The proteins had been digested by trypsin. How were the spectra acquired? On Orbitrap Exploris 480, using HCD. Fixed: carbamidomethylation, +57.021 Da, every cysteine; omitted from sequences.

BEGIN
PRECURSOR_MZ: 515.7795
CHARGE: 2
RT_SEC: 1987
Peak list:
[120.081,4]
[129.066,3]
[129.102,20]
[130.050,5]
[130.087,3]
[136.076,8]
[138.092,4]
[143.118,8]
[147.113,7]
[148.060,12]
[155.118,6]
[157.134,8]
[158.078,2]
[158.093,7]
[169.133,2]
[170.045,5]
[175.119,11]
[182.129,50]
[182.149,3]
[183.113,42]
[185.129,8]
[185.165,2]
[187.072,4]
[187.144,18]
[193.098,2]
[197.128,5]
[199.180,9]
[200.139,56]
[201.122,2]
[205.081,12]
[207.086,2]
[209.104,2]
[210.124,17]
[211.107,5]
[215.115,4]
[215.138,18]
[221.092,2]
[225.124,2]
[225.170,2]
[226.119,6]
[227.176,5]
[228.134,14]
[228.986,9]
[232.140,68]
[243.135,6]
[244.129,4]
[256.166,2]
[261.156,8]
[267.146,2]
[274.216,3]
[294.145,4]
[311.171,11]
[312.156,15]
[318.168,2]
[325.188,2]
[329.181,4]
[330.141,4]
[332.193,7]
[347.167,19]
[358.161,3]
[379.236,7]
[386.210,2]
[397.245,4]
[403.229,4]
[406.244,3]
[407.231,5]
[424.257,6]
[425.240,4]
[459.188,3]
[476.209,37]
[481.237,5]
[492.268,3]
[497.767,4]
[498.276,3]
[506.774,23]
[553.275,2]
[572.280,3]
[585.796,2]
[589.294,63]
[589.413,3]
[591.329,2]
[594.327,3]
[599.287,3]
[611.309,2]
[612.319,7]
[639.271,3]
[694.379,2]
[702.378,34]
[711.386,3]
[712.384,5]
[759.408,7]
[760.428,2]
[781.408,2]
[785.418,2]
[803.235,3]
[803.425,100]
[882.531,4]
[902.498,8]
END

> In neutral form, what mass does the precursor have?
A neutral mass of 1029.544 Da follows from (m/z − 1.00728) × 2.

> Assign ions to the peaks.
158.09 -> y1-NH3 | 175.12 -> y1 | 183.11 -> int(VT-H2O) | 187.14 -> int(TL-CO) | 197.13 -> int(TL-H2O) | 199.18 -> int(LL-CO) | 200.14 -> a2 | 201.12 -> int(VT) | 210.12 -> b2-H2O | 211.11 -> b2-NH3 | 215.12 -> y2-NH3 | 215.14 -> int(TL) | 225.12 -> int(LE-H2O) | 227.18 -> int(LL) | 228.13 -> b2 | 232.14 -> y2 | 243.14 -> int(LE) | 311.17 -> b3-H2O | 312.16 -> b3-NH3 | 329.18 -> b3 | 330.14 -> y3-NH3 | 347.17 -> y3 | 358.16 -> int(LED) | 424.26 -> b4-H2O | 425.24 -> b4-NH3 | 459.19 -> y4-NH3 | 476.21 -> y4 | 506.77 -> precursor-H2O++ | 589.29 -> y5 | 702.38 -> y6 | 781.41 -> b7-H2O | 785.42 -> y7-H2O | 803.43 -> y7 | 902.50 -> y8

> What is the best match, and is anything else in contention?
QVTLLEDGR 99%

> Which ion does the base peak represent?
m/z 803.425 represents y7, namely the last 7 residues (TLLEDGR), charge 1+.